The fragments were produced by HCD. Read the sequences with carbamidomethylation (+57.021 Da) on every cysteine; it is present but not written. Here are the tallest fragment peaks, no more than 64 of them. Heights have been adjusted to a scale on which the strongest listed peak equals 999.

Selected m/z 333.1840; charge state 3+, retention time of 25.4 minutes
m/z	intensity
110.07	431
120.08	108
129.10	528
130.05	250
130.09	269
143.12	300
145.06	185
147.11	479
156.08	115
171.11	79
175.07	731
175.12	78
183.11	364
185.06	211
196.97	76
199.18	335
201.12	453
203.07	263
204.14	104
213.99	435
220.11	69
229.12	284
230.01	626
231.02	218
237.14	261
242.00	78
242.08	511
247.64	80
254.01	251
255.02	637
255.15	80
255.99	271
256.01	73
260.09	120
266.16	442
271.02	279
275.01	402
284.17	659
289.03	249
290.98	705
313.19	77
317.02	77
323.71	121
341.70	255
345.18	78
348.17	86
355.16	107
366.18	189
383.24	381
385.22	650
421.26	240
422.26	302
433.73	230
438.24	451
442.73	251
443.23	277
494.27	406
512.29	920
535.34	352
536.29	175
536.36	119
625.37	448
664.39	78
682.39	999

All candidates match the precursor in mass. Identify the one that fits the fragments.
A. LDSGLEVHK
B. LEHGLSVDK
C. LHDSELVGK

A fits best. The counts of b and y ions that match are 11 for A, 2 for B and 5 for C.

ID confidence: 0.99
Fragment matches:
m/z 682.39: y6
m/z 512.29: y4
m/z 284.17: y2
m/z 385.22: y7²⁺
m/z 129.10: y1-H2O
m/z 242.08: DSG-H2O internal
m/z 147.11: y1
m/z 201.12: a2
m/z 625.37: y5
m/z 266.16: y2-H2O
m/z 110.07: imm. H
m/z 494.27: y4-H2O
m/z 383.24: y3
m/z 229.12: b2
m/z 443.23: y8²⁺+i
m/z 130.09: y1-NH3
m/z 341.70: y6²⁺
m/z 442.73: y8²⁺
m/z 433.73: y8-H2O²⁺
m/z 366.18: EVH internal
m/z 260.09: DSG internal
m/z 355.16: b4-H2O
m/z 348.17: EVH-H2O internal
m/z 247.64: y4-H2O²⁺
m/z 664.39: y6-H2O
m/z 313.19: y5²⁺